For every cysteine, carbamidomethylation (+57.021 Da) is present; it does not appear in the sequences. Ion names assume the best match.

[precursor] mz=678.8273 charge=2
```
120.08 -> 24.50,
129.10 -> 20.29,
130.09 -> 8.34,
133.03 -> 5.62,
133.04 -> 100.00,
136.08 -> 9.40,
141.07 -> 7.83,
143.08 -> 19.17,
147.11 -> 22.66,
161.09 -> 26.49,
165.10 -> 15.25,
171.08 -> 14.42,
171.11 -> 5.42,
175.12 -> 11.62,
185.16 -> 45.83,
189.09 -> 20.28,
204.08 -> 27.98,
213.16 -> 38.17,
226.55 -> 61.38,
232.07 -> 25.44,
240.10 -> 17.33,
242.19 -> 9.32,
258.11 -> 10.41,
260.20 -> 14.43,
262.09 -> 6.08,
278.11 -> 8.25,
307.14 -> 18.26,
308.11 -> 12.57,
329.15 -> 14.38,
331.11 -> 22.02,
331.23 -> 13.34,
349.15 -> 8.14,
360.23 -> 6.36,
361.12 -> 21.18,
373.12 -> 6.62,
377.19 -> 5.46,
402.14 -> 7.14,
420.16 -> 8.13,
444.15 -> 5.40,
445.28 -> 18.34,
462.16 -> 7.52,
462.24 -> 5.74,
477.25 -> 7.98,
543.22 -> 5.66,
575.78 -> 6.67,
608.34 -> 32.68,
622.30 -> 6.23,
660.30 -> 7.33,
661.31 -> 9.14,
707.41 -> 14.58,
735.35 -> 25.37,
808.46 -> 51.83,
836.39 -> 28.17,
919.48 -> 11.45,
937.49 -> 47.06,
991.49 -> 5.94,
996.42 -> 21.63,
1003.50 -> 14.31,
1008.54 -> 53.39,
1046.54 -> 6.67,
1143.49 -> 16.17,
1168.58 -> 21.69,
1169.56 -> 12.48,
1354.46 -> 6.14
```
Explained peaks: 147.11 y1, 260.20 y2, 331.23 y3, 445.28 y4, 608.34 y5, 707.41 y6, 808.46 y7, 937.49 y8, 1008.54 y9, 1168.58 y10, 189.09 b2, 420.16 b4, 129.10 y1-H2O, 130.09 y1-NH3, 242.19 y2-H2O, 575.78 y10-H2O^2, 171.08 b2-H2O, 331.11 b3-H2O, 402.14 b4-H2O, 161.09 a2, 361.12 int CAE, 462.24 int YNAI, 133.04 immonium C(cam), 136.08 immonium Y
Candidate: STCAETVYNAIK, very strong, 99%
PTMs: only the fixed ones
Calculated monoisotopic mass: 1355.6391 Da
Error: +0.7 ppm
Matched intensity: 49%
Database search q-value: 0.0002
From protein: NADP-dependent oxidoreductase domain-containing protein (FOMPIDRAFT_1023202, S8FJB3)
Location: 29-40
Order taken from the database: S1-T2

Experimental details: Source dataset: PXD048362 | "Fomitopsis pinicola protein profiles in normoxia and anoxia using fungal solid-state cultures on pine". Organism of origin: Fomitopsis pinicola. The peptides result from digestion with trypsin. Instrument used: Orbitrap Exploris 480.